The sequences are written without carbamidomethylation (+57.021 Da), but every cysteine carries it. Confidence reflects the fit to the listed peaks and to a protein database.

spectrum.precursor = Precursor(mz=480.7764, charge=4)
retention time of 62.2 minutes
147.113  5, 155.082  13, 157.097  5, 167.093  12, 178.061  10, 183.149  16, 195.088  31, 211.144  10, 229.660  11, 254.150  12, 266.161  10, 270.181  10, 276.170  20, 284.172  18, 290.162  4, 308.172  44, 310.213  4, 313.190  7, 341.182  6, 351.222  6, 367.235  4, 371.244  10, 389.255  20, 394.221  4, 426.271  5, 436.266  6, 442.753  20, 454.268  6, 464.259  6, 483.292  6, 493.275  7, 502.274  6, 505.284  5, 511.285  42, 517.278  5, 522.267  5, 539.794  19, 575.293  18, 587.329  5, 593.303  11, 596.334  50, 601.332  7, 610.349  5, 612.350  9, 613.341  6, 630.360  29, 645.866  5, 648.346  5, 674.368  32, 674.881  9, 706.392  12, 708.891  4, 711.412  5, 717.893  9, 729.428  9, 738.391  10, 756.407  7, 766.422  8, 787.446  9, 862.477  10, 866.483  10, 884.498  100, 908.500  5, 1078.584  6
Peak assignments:
y1 +K: 147.113
y2 +H: 284.172
y4 +YQ: 575.293
y5 +V: 674.368
y6 +I: 787.446
y7 +P: 884.498
y7(2+): 442.753
y8(2+) +H: 511.285
y9 +G: 1078.584
y9(2+): 539.794
y10(2+) +I: 596.334
y11(2+) +V: 645.866
y13(2+) +SG: 717.893
y14(2+) +P: 766.422
b2 +FK: 276.170
b3 +L: 389.255
b6 +PSG: 630.360
b7 +V: 729.428
y2-H2O: 266.161
y3-H2O: 394.221
y13-H2O(2+): 708.891
b3-H2O: 371.244
b6-H2O: 612.350
b7-H2O: 711.412
internal GV: 157.097
internal GH-CO: 167.093
internal LP-CO: 183.149
internal GH: 195.088
internal LP: 211.144
internal GVI: 270.181
internal IGH: 308.172
internal PIV: 310.213
internal PSGV: 341.182
internal KLPS: 426.271
internal PSGVI: 454.268
internal PIVYQ: 601.332
internal PIVYQH: 738.391
Candidate peptides: {"FKLPSGVIGHPIVYQHK": "secure, 99%"}
Modified residues: none | Elemental formula: C92H142N24O21 | Monoisotopic mass: 1919.0781 Da | Precursor error: -0.9 ppm | Explained intensity: 76% | Backbone bonds with an ion: 13 of 16 | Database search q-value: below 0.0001 | Stretches of unproven order: F1-K2, S5-G6, Y14-Q15

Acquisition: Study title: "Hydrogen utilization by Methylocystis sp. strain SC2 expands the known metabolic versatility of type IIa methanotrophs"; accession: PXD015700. Source organism: Methylocystis hydrogenophila. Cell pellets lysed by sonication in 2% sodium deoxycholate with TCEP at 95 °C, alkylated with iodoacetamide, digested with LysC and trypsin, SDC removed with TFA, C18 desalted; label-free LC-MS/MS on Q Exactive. Sample details: strain: SC2; material: cells. Proteins were proteolysed with trypsin. Run on Q Exactive.